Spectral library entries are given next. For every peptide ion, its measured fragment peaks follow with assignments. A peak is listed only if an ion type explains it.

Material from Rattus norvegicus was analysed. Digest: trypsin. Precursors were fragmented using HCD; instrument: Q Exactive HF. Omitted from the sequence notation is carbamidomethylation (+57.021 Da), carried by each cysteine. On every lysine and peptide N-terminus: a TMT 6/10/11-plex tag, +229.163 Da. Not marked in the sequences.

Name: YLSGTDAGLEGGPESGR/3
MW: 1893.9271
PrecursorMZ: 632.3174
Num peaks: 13
102.056 35 E immonium
136.076 100 Y immonium
175.119 18 y1
216.098 16 y4-NH3(2+)
230.171 77 intact tag
319.172 15 y3
545.268 15 y5
602.286 20 y6
659.312 78 y7
788.355 47 y8
866.447 36 b6
937.482 13 b7
994.507 63 b8
Probability correct: 0.98